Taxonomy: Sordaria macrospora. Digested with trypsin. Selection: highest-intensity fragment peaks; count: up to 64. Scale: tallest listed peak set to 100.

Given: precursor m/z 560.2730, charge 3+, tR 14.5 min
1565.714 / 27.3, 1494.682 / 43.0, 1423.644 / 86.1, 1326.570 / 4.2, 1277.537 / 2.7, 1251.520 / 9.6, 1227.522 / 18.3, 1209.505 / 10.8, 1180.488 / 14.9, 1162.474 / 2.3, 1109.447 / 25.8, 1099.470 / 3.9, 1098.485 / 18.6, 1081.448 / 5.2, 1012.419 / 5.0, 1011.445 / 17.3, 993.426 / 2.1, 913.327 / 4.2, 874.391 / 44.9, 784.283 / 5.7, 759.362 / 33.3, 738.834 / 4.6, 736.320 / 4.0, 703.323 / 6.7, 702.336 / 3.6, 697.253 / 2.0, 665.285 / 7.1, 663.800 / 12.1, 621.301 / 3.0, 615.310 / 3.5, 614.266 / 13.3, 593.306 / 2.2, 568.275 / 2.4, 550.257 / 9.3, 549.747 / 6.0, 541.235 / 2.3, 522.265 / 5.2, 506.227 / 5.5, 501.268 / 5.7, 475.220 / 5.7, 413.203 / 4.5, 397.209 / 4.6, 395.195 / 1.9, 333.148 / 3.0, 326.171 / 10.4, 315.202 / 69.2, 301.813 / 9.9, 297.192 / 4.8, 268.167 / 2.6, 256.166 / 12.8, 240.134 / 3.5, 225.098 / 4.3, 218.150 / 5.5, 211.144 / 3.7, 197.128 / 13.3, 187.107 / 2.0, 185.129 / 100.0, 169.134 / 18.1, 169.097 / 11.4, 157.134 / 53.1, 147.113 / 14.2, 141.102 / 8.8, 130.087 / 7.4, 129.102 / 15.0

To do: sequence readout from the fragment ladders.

The precursor appears at m/z 560.2730 with charge 3+; its neutral mass is 1677.797 Da.

Here is the y series, read from the C-terminus and starting from water plus a proton (19.018):
y1 147.113: +128.095 = K
y2 218.150: +71.037 = A
y3 315.202: +97.052 = P
y? 501.268: +186.066 = possibly W, or A + D, or E + G
y? 615.310: +114.042 = N
y? 702.336: +87.026 = S
y? 759.362: +57.026 = G
y? 874.391: +115.029 = a gap consistent with D
y? 1011.445: +137.054 = H
y? 1098.485: +87.040 = S
y? 1227.522: +129.037 = E
y? 1423.644: +196.122 = possibly P + V
y? 1494.682: +71.038 = A
y? 1565.714: +71.032 = A
Gap from the last y ion to MH+: 113.09 = L/I

b series read N-terminus first; origin at a proton (1.007):
b2 185.129: +184.122 = possibly A + L/I
b3 256.166: +71.037 = A

From these steps alone: LAA[196.122 Da]ESH[115.029 Da]GSN[186.066 Da]PAK. Leu and Ile weigh the same, so both are written L.

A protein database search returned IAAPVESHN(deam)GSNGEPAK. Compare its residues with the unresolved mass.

196.122 = PV (calculated 196.121)
115.029 = N(deam) (calculated 115.027)
186.066 = GE (calculated 186.064)
Total: 1677.796 Da calculated, 1677.797 Da from the precursor.

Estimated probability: 0.99
Fragment matches:
y1-H2O	129.102
y1-NH3	130.087
int(AP-CO)	141.102
y1	147.113
a2	157.134
int(AP)	169.097
int(PV-CO)	169.134
b2	185.129
int(PV)	197.128
y2	218.150
int(SH)	225.098
int(AAP)	240.134
b3	256.166
int(APV)	268.167
y3-H2O	297.192
y3	315.202
int(PVE)	326.171
int(APVE)	397.209
int(PVES)	413.203
y14+++	475.220
y5	501.268
y10++	506.227
y11-NH3++	541.235
y11++	549.747
y12++	614.266
y6	615.310
y13++	663.800
int(PVESHN(deam))	665.285
y7	702.336
y14-H2O++	703.323
y15-H2O++	738.834
y8	759.362
y9	874.391
y10	1011.445
y11-NH3	1081.448
y11	1098.485
y12-H2O	1209.505
y12	1227.522
y14	1423.644
y15	1494.682
y16	1565.714